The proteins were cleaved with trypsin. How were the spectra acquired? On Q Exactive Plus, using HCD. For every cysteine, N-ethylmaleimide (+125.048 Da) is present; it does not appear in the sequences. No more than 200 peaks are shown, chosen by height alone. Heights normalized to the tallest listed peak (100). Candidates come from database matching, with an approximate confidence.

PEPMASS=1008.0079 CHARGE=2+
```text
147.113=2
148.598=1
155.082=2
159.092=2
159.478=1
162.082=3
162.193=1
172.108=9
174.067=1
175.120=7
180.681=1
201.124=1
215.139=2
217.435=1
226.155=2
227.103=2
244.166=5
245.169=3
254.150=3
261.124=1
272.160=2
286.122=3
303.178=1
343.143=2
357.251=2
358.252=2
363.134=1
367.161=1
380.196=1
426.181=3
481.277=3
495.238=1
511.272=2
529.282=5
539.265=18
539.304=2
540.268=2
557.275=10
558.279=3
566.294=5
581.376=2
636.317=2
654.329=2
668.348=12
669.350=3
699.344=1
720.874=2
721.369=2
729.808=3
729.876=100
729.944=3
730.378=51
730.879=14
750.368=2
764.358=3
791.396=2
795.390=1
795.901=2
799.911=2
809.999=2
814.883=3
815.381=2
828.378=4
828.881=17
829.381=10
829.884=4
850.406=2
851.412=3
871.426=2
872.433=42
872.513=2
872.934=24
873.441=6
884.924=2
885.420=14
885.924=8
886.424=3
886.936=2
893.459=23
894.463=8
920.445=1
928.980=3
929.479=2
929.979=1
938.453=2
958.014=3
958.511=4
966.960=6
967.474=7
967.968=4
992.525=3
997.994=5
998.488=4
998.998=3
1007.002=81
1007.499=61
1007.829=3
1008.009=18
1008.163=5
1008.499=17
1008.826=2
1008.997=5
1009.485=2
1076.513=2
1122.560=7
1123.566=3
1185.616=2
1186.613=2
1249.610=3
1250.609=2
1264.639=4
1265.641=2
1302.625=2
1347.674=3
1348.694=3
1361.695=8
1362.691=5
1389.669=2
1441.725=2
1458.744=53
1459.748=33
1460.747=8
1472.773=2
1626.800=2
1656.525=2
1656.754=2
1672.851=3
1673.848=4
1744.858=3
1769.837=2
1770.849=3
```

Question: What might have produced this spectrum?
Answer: GTLPGMPPGSQVPQPGGGPQR (prob. 99%)

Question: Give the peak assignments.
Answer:
  729.88 y15^2
  1458.74 y15
  730.38 y15^2 iso1
  872.43 y18^2
  1459.75 y15 iso1
  872.93 y18^2 iso1
  893.46 y9
  1008.01 prec^2
  539.27 b6-H2O
  730.88 y15^2 iso2
  668.35 y7
  557.28 b6
  894.46 y9 iso1
  1361.70 y14
  1460.75 y15 iso2
  175.12 y1
  1122.56 b12
  873.44 y18^2 iso2
  566.29 internal PPGSQV
  1362.69 y14 iso1
  529.28 a6
  244.17 a3
  1264.64 y13
  669.35 y7 iso1
  1347.67 b14
  286.12 internal PGM
  254.15 b3-H2O
  992.53 y10
  928.98 y19^2
  1123.57 b12 iso1
  558.28 b6 iso1
  1441.73 y15-NH3
  155.08 internal PG
  636.32 b7-H2O
  929.48 y19^2 iso1
  720.87 y15-H2O^2
  654.33 b7
  1265.64 y13 iso1
  272.16 b3
  215.14 internal TL
  540.27 b6-H2O iso1
  929.98 y19^2 iso2
  795.39 y16^2
  303.18 y2
  380.20 internal PQPG

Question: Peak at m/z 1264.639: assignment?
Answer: Ion: y13. m/z: 1264.639. Corresponds to the last 13 residues (GSQVPQPGGGPQR), charge 1+.